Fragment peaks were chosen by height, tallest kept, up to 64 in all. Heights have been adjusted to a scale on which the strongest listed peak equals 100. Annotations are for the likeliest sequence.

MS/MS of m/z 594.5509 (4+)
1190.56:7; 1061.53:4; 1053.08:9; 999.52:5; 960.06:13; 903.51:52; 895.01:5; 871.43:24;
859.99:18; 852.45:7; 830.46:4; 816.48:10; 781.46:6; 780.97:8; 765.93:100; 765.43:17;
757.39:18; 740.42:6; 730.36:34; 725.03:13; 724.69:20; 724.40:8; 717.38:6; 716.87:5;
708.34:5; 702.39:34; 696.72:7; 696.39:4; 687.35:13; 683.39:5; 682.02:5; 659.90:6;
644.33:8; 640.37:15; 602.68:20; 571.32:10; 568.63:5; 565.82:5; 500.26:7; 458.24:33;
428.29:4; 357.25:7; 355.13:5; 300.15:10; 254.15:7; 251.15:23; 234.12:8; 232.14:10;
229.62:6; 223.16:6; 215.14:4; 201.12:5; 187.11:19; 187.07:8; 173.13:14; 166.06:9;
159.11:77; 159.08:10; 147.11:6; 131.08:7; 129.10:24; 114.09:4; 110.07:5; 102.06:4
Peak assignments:
- y2, 232.14
- y4, 458.24
- y4^2, 229.62
- y5, 571.32
- y8, 871.43
- y9, 999.52
- y9^2, 500.26
- y15^3, 568.63
- y17^3, 644.33
- y18^3, 687.35
- y19^3, 730.36
- b2, 187.11
- a2, 159.11
- int. GEI, 300.15
- imm. E, 102.06
Suggested sequence: SVEENLARFQAMKNGEIPEGR
Estimated probability: 99%
Monoisotopic mass: 2374.1699 Da
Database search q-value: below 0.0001
Protein: Glutamine--tRNA ligase (glnS, B2UNE7)
Neutral mass: 2374.174 Da
Order not shown by the fragments: S1-V2, N5-L6, A7-M12, N14-E16, P18-E19, G20-R21

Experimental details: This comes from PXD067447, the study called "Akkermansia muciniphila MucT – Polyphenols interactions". The biological material was derived from Akkermansia muciniphila ATCC BAA-835. Recorded for this sample: strain: MucT (ATCC BAA-835); material: cells; medium: basal medium; treatment: vehicle control; time: 21 h. For digestion, trypsin was used. Instrument: Orbitrap Exploris 480; fragmentation: HCD.